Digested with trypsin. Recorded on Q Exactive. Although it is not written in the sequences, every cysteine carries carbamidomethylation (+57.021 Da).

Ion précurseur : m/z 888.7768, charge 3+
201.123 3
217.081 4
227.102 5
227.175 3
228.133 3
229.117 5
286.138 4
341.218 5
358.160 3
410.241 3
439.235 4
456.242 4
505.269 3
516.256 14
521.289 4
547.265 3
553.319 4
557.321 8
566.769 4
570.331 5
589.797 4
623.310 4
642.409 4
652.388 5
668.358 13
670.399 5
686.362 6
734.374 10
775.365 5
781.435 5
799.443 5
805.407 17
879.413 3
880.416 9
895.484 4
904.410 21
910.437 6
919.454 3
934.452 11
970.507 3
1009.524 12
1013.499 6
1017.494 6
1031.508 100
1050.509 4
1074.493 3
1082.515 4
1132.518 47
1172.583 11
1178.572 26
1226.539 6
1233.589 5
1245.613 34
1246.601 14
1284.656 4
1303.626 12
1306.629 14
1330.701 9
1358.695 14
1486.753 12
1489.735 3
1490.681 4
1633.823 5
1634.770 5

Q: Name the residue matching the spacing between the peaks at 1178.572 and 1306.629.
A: Observed difference: 128.057. Matching residue: glutamine (Q). Residue mass: 128.059.

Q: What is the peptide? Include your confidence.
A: RTPQYEEIDLLQFPEATQTTGAR [0.99]

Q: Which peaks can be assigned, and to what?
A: 201.123 is internal ID-CO, 227.102 is internal PE, 227.175 is internal LL, 229.117 is internal ID, 358.160 is internal EID, 505.269 is y5, 516.256 is y10 2+, 566.769 is b9 2+, 589.797 is y11 2+, 623.310 is b10 2+, 734.374 is y7, 775.365 is b6, 805.407 is y8, 904.410 is b7, 934.452 is y9, 1013.499 is y10-H2O, 1017.494 is b8, 1031.508 is y10, 1082.515 is y19-H2O 2+, 1132.518 is b9, 1172.583 is b20-H2O 2+, 1178.572 is y11, 1245.613 is b10, 1306.629 is y12, 1358.695 is b11, 1486.753 is b12, 1633.823 is b13

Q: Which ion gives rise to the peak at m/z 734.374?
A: The peak at m/z 734.374 is y7: the last 7 residues (TQTTGAR), charge 1+.

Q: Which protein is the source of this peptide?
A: SHANK (MEDL_37135, A0A8S3SQU6), residues 97 to 119.

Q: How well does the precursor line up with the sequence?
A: The deviation from the calculated m/z of 888.7803 is -4.0 ppm.

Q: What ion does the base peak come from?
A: m/z 1031.508 is y10: the last 10 residues (PEATQTTGAR), charge 1+.